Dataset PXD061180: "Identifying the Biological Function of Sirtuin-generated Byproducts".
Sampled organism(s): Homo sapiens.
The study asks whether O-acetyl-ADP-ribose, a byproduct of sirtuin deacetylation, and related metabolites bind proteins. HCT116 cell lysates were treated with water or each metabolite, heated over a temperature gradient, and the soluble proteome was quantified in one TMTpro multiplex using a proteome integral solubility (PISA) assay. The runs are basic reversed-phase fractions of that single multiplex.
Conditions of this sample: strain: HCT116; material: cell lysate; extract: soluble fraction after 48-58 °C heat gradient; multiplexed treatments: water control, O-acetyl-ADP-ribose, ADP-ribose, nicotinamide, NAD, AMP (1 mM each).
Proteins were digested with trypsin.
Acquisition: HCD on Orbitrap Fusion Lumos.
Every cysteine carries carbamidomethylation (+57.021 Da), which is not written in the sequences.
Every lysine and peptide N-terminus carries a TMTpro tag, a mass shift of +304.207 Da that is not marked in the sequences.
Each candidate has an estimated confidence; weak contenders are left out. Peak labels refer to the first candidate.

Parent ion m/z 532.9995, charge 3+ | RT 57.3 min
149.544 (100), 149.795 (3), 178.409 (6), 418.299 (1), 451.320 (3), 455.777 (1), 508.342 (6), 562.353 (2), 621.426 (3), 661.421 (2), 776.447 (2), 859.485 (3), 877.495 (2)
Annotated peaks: 508.342 y2, 621.426 y3, 451.320 y1, 859.485 b6-H2O, 776.447 b5, 877.495 b6, 661.421 b4, 562.353 b3, 418.299 b1
Best match: LSGVDTVLGK (firm)
Modified residues: only the fixed ones; Monoisotopic mass: 1595.9744 Da; Precursor error: +1.4 ppm; Explained intensity: 18%; Bonds covered: 8 of 9; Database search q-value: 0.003